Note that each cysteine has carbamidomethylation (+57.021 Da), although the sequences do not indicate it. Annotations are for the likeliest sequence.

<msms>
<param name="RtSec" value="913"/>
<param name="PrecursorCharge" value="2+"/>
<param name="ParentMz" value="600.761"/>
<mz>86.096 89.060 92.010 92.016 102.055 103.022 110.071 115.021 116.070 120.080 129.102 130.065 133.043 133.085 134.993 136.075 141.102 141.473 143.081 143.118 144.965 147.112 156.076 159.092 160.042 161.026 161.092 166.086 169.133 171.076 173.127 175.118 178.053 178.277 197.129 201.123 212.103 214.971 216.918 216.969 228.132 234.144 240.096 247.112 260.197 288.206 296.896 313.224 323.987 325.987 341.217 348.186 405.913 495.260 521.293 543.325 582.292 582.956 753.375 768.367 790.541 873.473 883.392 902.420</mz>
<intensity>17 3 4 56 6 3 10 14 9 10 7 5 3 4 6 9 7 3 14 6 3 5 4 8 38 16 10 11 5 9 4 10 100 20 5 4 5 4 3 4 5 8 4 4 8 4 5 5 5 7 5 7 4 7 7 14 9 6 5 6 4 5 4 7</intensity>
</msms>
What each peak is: y1 147.112, y2 234.144, y3 348.186, y4 495.260, y5 582.292, y6 768.367, y7 883.392, y1-H2O 129.102, b2-H2O 171.076, a2 161.092, imm E 102.055, imm F 120.080, imm W 159.092
Proposed sequence: STEDWSFNSK
Estimated confidence: 90%
Modified residues: none; Chemical formula: C52H73N13O20; Calculated monoisotopic mass: 1199.5095 Da; Matched intensity: 16%; Backbone bonds with an ion: 7 of 9; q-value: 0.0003; Organism: Homo sapiens; Neutral mass: 1199.507 Da; Cleavage: one end was not made by the enzyme

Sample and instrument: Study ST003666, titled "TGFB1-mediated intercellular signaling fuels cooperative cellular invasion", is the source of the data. This sample is of Homo sapiens origin. The study asks how leader and follower cell subpopulations, isolated from a collectively invading cancer cell population by image-guided selection (SaGA), communicate during cooperative invasion. Conditioned media from the two subpopulations were compared by label-free proteomics to define differences in their secreted proteins. The sample: material: conditioned medium; strain: follower subpopulation. Digestion was done with trypsin. The instrument in this experiment was Thermo Orbitrap Fusion Lumos Tribrid; ions were fragmented by HCD.